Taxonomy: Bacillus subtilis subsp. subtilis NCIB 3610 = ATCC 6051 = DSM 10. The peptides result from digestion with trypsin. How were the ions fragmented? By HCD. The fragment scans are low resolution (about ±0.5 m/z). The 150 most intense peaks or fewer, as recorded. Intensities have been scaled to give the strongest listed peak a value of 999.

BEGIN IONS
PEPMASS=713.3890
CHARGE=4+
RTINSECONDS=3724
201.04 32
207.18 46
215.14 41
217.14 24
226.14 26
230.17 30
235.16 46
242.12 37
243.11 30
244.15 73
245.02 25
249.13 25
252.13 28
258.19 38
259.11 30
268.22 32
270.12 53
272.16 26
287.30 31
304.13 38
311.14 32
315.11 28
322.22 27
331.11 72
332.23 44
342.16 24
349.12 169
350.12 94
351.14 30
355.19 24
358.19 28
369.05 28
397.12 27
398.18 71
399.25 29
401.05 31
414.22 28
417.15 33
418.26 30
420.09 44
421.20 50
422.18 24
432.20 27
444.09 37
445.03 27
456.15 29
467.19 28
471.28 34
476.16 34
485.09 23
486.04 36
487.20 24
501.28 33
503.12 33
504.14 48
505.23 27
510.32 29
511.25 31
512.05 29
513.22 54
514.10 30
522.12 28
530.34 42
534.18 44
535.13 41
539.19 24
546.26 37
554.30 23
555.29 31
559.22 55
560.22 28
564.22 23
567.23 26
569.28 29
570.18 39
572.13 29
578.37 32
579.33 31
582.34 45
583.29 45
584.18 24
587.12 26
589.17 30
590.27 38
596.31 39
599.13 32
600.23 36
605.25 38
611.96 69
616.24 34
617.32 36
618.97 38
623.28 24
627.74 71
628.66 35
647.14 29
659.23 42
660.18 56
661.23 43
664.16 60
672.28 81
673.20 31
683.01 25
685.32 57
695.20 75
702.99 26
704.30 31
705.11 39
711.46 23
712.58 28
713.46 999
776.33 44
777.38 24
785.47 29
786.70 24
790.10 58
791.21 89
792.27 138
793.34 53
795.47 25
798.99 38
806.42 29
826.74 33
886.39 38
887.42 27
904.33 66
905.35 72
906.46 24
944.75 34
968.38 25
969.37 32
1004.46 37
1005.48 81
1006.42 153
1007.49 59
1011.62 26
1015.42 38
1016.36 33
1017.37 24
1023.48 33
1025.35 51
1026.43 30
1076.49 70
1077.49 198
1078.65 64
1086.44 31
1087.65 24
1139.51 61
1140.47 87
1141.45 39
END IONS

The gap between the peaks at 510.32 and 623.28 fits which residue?
A difference of 112.96 is observed; it matches leucine or isoleucine (L/I), residue mass 113.08.

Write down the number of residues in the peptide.
The peptide has 27 residues.

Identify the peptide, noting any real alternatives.
IAHSTLLGM[+15.9949]TNVPATQLAETLIDISPK [0.99]

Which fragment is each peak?
244.15: y2
322.22: b3
331.11: y3
510.32: b5
559.22: y5
623.28: b6
627.74: b12++
672.28: y6
673.20: y6 isotope
785.47: y7
798.99: y15++
886.39: y8
887.42: y8 isotope
905.35: y17++
1015.42: y9
1086.44: y10

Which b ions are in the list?
b3, b5, b6 and b12.

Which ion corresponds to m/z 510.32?
The peak at m/z 510.32 is assigned to b5, which represents the first 5 residues (IAHST), charge 1+.

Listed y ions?
y2, y3, y5, y6, y7, y8, y9, y10, y15 and y17.

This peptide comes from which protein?
L-Lysine--8-amino-7-oxononanoate transaminase (bioK, P53555), residues 76 to 102.